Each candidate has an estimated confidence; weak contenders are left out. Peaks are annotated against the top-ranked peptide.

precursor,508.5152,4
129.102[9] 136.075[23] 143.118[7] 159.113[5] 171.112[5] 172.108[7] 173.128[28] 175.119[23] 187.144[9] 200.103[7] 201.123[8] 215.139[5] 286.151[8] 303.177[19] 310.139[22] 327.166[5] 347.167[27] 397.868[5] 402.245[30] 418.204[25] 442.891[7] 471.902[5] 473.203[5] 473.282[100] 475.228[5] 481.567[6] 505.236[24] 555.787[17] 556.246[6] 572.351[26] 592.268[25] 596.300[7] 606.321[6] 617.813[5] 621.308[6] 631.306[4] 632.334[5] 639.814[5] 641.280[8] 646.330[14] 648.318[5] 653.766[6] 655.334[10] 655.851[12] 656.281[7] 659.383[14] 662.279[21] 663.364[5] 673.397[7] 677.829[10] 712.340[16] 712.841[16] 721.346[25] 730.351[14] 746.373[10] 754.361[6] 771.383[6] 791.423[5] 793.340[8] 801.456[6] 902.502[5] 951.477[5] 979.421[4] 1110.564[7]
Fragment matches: 136.075 (imm. Y) | 143.118 (internal VA-CO) | 171.112 (internal VA) | 175.119 (y1) | 286.151 (y2-NH3) | 303.177 (y2) | 310.139 (internal PPD) | 402.245 (y3) | 473.203 (internal PPDY) | 473.282 (y4) | 572.351 (y5) | 596.300 (b11-H2O++) | 641.280 (b6-H2O) | 659.383 (y6) | 677.829 (b12-H2O++) | 721.346 (b13-H2O++) | 730.351 (b13++) | 754.361 (b7-H2O)
Candidates, best first:
1) EGPHTHLKPPDYSVAVQR, fairly high
Mods: none
Elemental formula: C90H139N27O27
Theoretical neutral mass: 2030.0334 Da
Error: -0.8 ppm
Protein match: Rap guanine nucleotide exchange factor 6 (RAPGEF6, Q8TEU7)
Protein positions: 1521-1538
Organism: Homo sapiens

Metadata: The sample was prepared from Homo sapiens. Sample conditions: strain: U2OS; material: cells; genotype: overexpression of TMEM55B-GFP; extract: GFP immunoprecipitation, gel bands. Proteolytic enzyme: trypsin. Instrument: Orbitrap Fusion Lumos (fragmentation by HCD).